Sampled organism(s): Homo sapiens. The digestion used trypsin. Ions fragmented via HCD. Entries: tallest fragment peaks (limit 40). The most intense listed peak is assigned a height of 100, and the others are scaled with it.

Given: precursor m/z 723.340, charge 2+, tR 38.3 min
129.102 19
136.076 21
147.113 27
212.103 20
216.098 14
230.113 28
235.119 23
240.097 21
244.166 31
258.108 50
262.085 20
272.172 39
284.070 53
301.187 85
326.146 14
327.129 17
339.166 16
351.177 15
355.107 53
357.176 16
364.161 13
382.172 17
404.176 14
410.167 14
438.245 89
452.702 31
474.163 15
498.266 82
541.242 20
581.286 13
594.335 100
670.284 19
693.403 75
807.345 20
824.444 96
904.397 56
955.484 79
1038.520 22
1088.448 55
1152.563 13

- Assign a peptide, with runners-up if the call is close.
  AGTNM(+15.99)MMVGVHGPK - 0.99

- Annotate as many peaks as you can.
  - 147.113: y1
- 244.166: y2
- 301.187: y3
- 438.245: y4
- 594.335: y6
- 693.403: y7
- 824.444: y8
- 955.484: y9
- 230.113: b3
- 129.102: y1-H2O
- 1038.520: y10-CH4SO
- 1152.563: y11-CH4SO
- 212.103: b3-H2O
- 326.146: b4-H2O
- 327.129: b4-NH3
- 474.163: b5-NH3
- 216.098: TN internal
- 262.085: NM(+15.99) internal
- 351.177: GVHG internal

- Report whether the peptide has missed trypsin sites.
  There are none.

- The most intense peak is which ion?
  The annotation at m/z 594.335 is y6, which stands for the last 6 residues (GVHGPK), charge 1+.

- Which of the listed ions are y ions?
  y1, y2, y3, y4, y6, y7, y8 and y9.

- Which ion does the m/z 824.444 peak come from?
  Identity of m/z 824.444: y8 - the last 8 residues (MVGVHGPK), charge 1+.